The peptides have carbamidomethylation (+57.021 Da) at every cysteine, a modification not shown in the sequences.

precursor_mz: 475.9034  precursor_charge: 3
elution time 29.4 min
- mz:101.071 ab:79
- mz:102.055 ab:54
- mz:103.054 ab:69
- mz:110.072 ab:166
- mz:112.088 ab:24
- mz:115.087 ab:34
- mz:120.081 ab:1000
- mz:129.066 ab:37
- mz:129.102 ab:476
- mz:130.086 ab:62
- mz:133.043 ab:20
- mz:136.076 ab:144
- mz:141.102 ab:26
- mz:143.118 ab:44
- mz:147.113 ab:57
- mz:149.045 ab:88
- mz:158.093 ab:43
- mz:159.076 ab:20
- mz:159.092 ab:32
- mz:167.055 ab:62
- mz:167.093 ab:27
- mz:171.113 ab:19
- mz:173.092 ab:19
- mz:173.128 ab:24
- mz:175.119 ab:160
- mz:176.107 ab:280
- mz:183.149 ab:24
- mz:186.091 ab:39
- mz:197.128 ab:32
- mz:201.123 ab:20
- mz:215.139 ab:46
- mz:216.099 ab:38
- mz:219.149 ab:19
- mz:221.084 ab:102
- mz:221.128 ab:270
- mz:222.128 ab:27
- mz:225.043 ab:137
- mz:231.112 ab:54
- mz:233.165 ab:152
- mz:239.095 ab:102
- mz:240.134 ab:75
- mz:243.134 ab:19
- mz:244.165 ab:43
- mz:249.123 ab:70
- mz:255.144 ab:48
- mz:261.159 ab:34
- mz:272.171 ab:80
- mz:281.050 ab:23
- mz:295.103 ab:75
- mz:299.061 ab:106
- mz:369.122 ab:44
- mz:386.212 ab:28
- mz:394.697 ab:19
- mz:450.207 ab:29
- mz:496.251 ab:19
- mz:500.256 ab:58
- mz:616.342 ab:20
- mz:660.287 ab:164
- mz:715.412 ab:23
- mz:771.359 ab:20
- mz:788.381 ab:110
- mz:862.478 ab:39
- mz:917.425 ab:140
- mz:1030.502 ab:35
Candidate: FTFIEKCNNPR
Certainty: near certain, 99%
Modified residues: only the fixed ones
Elemental formula: C63H96N18O18S
Calculated mass: 1424.6871 Da
Organism: Homo sapiens
Measured neutral mass: 1424.688 Da
Stretches of unproven order: F1-T2
Fragment assignments:
175.119  y1
272.171  y2
386.212  y3
500.256  y4
660.287  y5
788.381  y6
394.697  y6(2+)
917.425  y7
1030.502  y8
249.123  b2
158.093  y1-NH3
255.144  y2-NH3
771.359  y6-NH3
450.207  y7-H2O(2+)
231.112  b2-H2O
221.128  a2
215.139  internal IE-CO
233.165  internal FI-CO
243.134  internal IE
261.159  internal FI
102.055  immonium E
112.088  immonium R-NH3
120.081  immonium F
133.043  immonium C(cam)

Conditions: The analysed material came from Homo sapiens. Recorded for this sample: strain: HUVEC (primary human umbilical vein endothelial cells); material: endothelial cells; extract: cytoplasmic protein fraction; treatment: untreated control; method: Q Exactive, data-dependent acquisition, label-free. enzyme=trypsin. Fragmentation was done with HCD.